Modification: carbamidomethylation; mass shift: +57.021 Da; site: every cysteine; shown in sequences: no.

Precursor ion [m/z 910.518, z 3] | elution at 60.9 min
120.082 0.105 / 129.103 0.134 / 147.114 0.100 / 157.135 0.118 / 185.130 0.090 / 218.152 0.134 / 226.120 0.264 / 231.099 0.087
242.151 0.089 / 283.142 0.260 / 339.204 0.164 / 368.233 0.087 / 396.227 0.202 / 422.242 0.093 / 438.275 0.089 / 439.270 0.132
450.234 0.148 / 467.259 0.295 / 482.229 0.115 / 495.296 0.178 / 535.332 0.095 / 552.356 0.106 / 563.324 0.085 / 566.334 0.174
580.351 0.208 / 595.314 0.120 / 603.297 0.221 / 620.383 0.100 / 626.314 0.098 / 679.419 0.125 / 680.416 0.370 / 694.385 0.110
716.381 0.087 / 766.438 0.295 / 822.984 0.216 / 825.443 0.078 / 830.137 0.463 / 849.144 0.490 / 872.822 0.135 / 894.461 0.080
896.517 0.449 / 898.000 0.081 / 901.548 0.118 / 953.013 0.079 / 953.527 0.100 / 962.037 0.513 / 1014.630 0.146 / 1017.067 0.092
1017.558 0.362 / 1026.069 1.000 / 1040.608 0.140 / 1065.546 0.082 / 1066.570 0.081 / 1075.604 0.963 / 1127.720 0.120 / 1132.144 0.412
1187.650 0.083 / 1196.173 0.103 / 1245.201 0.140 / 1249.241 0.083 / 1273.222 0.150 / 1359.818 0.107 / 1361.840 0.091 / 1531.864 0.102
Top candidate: LAGPQLVQMFIGDGAKLVRDAFALAK
ID confidence: almost certain, 99%
Intensity explained: 78%; Backbone bonds with an ion: 15 of 25; Taxon: Homo sapiens; Observed mass: 2728.532 Da; Order taken from the database: G12-D13, G14-D20, A21-L24
Fragment assignments:
120.082 0.105 immonium F / 129.103 0.134 y1-H2O / 147.114 0.100 y1 / 157.135 0.118 a2 / 185.130 0.090 b2 / 218.152 0.134 y2 / 226.120 0.264 int PQ / 231.099 0.087 unknown
242.151 0.089 b3 / 283.142 0.260 int GPQ / 339.204 0.164 b4 / 368.233 0.087 unknown / 396.227 0.202 int GPQL / 422.242 0.093 unknown / 438.275 0.089 int PQLV / 439.270 0.132 a5
450.234 0.148 b5-NH3 / 467.259 0.295 b5 / 482.229 0.115 unknown / 495.296 0.178 unknown / 535.332 0.095 unknown / 552.356 0.106 a6 / 563.324 0.085 b6-NH3 / 566.334 0.174 int PQLVQ
580.351 0.208 b6 / 595.314 0.120 unknown / 603.297 0.221 unknown / 620.383 0.100 y6 / 626.314 0.098 unknown / 679.419 0.125 b7 / 680.416 0.370 y13(2+) / 694.385 0.110 unknown
716.381 0.087 unknown / 766.438 0.295 y15(2+) / 822.984 0.216 y16(2+) / 825.443 0.078 unknown / 830.137 0.463 y23(3+) / 849.144 0.490 y24(3+) / 872.822 0.135 y25(3+) / 894.461 0.080 unknown
896.517 0.449 y17(2+) / 898.000 0.081 unknown / 901.548 0.118 unknown / 953.013 0.079 unknown / 953.527 0.100 y18-NH3(2+) / 962.037 0.513 y18(2+) / 1014.630 0.146 unknown / 1017.067 0.092 y19-H2O(2+)
1017.558 0.362 y19-NH3(2+) / 1026.069 1.000 y19(2+) / 1040.608 0.140 unknown / 1065.546 0.082 unknown / 1066.570 0.081 unknown / 1075.604 0.963 y20(2+) / 1127.720 0.120 unknown / 1132.144 0.412 y21(2+)
1187.650 0.083 y22-NH3(2+) / 1196.173 0.103 y22(2+) / 1245.201 0.140 unknown / 1249.241 0.083 unknown / 1273.222 0.150 y24(2+) / 1359.818 0.107 y13 / 1361.840 0.091 unknown / 1531.864 0.102 y15

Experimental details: Organism(s): Homo sapiens. Digestion: trypsin. Ion dissociation was performed by HCD.